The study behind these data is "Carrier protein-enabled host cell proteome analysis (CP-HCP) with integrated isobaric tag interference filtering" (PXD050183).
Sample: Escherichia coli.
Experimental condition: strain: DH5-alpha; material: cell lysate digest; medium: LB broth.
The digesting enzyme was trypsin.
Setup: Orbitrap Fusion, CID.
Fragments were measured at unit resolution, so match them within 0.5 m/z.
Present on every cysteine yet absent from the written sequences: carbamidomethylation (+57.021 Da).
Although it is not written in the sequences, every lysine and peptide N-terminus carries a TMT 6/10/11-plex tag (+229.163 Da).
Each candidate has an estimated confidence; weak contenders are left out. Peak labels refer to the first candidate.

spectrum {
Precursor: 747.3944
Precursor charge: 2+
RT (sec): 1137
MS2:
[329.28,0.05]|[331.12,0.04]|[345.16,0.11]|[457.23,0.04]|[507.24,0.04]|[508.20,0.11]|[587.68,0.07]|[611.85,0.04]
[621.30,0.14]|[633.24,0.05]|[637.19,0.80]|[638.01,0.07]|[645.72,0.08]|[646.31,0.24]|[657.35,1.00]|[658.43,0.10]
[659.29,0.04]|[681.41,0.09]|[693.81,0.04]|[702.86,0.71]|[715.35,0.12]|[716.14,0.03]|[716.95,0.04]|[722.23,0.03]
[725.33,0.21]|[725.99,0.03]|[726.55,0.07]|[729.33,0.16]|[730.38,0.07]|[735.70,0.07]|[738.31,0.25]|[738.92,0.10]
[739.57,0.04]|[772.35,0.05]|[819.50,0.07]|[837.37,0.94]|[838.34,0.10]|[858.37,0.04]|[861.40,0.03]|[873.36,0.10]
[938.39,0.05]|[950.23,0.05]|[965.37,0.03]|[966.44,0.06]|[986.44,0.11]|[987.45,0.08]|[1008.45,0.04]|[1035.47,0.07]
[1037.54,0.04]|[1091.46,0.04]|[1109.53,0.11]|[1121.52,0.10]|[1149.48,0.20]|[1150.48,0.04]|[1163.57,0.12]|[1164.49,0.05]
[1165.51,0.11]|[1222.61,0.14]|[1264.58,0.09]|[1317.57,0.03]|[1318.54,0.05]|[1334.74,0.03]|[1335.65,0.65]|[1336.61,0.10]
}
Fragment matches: 329.28 y6 2+; 345.16 b1; 508.20 b2; 621.30 b3; 657.35 y6; 658.43 y6 iso1; 722.23 b4; 738.31 p-H2O 2+; 772.35 y7; 819.50 b5-H2O; 837.37 b5; 838.34 b5 iso1; 873.36 y8; 938.39 b6; 986.44 y9; 987.45 y9 iso1; 1091.46 b8-H2O; 1109.53 b8; 1149.48 y10; 1150.48 y10 iso1; 1222.61 b9
Putative IDs:
* DYLTDTGNLPR [99%]
Monoisotopic mass: 1492.7725 Da | Error: +1.2 ppm | Cleavages seen: 8 of 10 | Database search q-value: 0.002 | Protein: Bacterial non-heme ferritin (ftnA, P0A9A0) | Residues: 59-69 | Neutral mass: 1492.774 Da | Termini: one end was not made by the enzyme